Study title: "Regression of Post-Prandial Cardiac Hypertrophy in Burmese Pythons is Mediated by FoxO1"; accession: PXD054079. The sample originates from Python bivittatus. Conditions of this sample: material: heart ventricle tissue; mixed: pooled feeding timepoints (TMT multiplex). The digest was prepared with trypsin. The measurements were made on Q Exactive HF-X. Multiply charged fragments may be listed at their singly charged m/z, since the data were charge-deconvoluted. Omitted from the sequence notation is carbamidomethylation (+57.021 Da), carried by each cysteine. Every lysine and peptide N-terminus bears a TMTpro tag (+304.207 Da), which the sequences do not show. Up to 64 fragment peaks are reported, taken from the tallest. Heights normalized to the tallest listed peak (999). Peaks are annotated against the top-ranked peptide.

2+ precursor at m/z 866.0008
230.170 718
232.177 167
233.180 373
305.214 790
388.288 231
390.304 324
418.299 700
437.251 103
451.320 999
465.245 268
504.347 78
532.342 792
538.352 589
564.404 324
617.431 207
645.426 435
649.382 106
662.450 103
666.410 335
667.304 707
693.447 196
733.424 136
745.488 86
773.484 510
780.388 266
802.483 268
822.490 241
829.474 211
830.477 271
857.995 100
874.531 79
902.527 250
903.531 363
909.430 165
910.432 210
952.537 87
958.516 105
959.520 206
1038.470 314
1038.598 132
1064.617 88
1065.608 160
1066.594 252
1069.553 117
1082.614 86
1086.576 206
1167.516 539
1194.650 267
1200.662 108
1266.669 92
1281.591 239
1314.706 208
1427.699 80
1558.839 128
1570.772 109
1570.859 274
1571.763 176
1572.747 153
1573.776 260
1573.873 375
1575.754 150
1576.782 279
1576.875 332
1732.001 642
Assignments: 305.214 tag ion, 390.304 a1, 418.299 b1, 451.320 y1, 504.347 a2, 532.342 b2, 538.352 y2, 617.431 a3, 645.426 b3, 649.382 y3-NH3, 666.410 y3, 745.488 a4, 773.484 b4, 958.516 y5, 1069.553 y6-NH3, 1086.576 y6
Interpretation: INLQYEQSK (fair, 70%)
Precursor neutral mass: 1729.987 Da